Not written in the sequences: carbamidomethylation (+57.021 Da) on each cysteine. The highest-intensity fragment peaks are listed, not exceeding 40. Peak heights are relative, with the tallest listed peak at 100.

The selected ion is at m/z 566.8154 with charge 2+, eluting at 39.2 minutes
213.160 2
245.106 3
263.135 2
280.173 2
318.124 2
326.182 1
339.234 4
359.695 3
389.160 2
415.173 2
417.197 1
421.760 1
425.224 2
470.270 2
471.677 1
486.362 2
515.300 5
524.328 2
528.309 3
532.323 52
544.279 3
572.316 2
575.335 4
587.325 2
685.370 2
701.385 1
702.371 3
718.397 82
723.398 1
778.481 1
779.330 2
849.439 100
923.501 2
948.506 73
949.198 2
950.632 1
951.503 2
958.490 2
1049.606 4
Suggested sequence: ALVMWPLFR [secure, 99%]
Molecular formula: C56H85N13O10S
Share of listed intensity explained: 83%
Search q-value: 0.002
Source protein: Mitochondrial import inner membrane translocase subunit TIM50 (PDIGIT_LOCUS7857, A0A9W4XK09)
Location: 326-334
Residues whose order the peaks leave open: A1-L2, P6-R9
Matched peaks: internal LV 213.160, internal MW 318.124, y6^2 425.224, y4-NH3 515.300, y4 532.323, y5 718.397, y6 849.439, y7 948.506

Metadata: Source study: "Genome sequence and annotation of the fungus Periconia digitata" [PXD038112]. This sample is of Periconia digitata origin. Sample details: strain: Y3 (CNCM I-4278); material: mycelium. Peptides were produced with trypsin as the protease. The experiment used timsTOF Pro as its mass spectrometer.